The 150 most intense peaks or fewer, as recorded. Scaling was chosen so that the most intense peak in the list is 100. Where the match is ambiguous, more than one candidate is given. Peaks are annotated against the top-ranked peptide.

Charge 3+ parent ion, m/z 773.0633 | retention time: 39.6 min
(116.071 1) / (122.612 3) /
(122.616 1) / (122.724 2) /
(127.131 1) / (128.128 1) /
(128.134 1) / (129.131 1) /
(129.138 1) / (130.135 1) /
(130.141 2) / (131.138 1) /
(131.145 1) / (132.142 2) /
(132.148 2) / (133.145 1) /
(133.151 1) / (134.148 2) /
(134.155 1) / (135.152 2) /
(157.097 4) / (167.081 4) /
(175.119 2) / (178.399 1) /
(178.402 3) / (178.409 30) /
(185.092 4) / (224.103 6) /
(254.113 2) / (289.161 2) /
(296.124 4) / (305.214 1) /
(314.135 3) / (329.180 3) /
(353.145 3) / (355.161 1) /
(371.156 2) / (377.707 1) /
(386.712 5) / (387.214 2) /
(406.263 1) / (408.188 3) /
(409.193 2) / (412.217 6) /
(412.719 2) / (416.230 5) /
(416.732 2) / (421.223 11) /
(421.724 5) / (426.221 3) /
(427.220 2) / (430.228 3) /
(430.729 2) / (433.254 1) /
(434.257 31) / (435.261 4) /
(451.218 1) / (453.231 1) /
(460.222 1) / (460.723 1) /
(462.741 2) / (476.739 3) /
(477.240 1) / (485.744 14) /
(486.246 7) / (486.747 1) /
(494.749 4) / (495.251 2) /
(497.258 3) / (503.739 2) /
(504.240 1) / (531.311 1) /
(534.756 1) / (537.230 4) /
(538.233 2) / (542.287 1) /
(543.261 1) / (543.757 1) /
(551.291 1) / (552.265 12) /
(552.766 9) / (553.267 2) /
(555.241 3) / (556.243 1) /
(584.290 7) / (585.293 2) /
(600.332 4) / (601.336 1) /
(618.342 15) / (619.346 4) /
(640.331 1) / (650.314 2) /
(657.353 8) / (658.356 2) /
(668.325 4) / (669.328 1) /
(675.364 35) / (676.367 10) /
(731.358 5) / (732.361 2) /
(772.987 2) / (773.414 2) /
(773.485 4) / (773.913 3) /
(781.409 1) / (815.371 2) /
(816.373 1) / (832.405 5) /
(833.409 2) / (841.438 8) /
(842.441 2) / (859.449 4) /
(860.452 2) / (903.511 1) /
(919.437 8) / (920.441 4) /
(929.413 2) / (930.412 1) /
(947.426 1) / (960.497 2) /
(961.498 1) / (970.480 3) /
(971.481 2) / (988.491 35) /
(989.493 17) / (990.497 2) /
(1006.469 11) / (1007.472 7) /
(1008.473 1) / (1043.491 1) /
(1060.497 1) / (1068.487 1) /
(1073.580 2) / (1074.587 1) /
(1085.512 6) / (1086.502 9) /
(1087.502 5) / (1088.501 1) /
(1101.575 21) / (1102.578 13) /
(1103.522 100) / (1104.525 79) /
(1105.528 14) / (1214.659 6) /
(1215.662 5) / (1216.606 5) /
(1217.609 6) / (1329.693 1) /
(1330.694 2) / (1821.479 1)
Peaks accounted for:
mz,ion
127.131,reporter
128.128,reporter
128.134,reporter
129.131,reporter
129.138,reporter
130.135,reporter
130.141,reporter
131.138,reporter
131.145,reporter
132.142,reporter
132.148,reporter
133.145,reporter
133.151,reporter
134.148,reporter
134.155,reporter
135.152,reporter
157.097,int. PS-CO
167.081,int. PS-H2O
175.119,y1
185.092,int. PS
289.161,y2
296.124,int. PSE-H2O
305.214,tag ion
314.135,int. PSE
371.156,int. GPSE
406.263,a1
426.221,y3
427.220,int. PSEL
434.257,b1
435.261,b1+i
451.218,y8-H2O(2+)
460.222,y8(2+)
460.723,y8(2+)+i
497.258,y4
503.739,y9(2+)
504.240,y9(2+)+i
531.311,b2
543.261,y10-H2O(2+)
543.757,y10-H2O(2+)+i
552.265,y10(2+)
552.766,y10(2+)+i
553.267,y10(2+)+2i
555.241,int. PSGPSE
556.243,int. PSGPSE+i
584.290,y5
585.293,y5+i
600.332,b3-H2O
601.336,b3-H2O+i
618.342,b3
619.346,b3+i
657.353,b4-H2O
658.356,b4-H2O+i
675.364,b4
676.367,b4+i
731.358,y6
732.361,y6+i
832.405,y7
833.409,y7+i
841.438,b6-H2O
842.441,b6-H2O+i
859.449,b6
860.452,b6+i
919.437,y8
920.441,y8+i
960.497,a7
961.498,a7+i
970.480,b7-H2O
971.481,b7-H2O+i
988.491,b7
989.493,b7+i
990.497,b7+2i
1006.469,y9
1007.472,y9+i
1008.473,y9+2i
1073.580,a8
1074.587,a8+i
1085.512,y10-H2O
1086.502,y10-NH3
1087.502,y10-NH3+i
1088.501,y10-NH3+2i
1101.575,b8
1102.578,b8+i
1103.522,y10
1104.525,y10+i
1105.528,y10+2i
1214.659,b9
1215.662,b9+i
1216.606,y11
1217.609,y11+i
1329.693,y12
1330.694,y12+i
Candidate: [TMTpro]-EPSGPSELIPSSTFSAHNR [very high]
Monoisotopic mass: 2316.1671 Da | Explained intensity: 77% | Cleavages seen: 17 of 18 | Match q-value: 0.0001 | From protein: Protein LTV1 homolog (LTV1, Q96GA3) | Species: Homo sapiens | Neutral mass: 2316.168 Da | Order taken from the database: P5-S6

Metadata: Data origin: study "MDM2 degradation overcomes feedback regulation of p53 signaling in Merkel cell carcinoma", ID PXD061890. The analysed material came from Homo sapiens. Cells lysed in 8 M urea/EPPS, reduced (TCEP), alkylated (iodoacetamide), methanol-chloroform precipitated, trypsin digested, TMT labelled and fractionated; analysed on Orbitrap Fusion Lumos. The proteins underwent trypsin digestion. MS instrument: Orbitrap Fusion Lumos | fragmentation: HCD.